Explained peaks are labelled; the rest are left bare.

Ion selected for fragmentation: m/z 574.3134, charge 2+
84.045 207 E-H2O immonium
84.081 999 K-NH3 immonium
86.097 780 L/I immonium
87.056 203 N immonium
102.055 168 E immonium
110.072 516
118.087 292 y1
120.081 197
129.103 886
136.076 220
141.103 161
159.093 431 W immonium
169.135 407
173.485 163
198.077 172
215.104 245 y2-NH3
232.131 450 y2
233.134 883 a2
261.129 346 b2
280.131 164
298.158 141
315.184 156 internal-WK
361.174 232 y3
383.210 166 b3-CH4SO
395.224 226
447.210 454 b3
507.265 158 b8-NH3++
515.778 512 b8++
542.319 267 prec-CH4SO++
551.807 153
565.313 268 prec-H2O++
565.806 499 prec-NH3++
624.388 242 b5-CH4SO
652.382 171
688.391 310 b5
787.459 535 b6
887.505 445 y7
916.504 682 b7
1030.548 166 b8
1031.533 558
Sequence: M(ox)LWKLVENV
ID confidence: 99%
Formula: C53H86N12O14S | Monoisotopic mass: 1146.6107 Da | Precursor error: +1.3 ppm | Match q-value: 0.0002 | Source protein: Transcription factor AP-2-beta (TFAP2B, Q92481) | Location: 12-20 | Protein's organism: Homo sapiens | Order not fixed by the main ion series: M1-L2, K4-L5

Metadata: Origin (species): Homo sapiens. Recorded for this sample: run type: fraction series; strain: SK-N-MC expressing HLA-A*02:01; material: cells; health: Ewing sarcoma; treatment: interferon gamma; dose: 100 IU/mL; time: 24 h; extract: HLA class I peptides (bb7.2 immunoprecipitation); fraction: 3. Protease treatment was omitted before the peptides were measured. For these measurements the instrument was Orbitrap Fusion and fragmentation was done by HCD.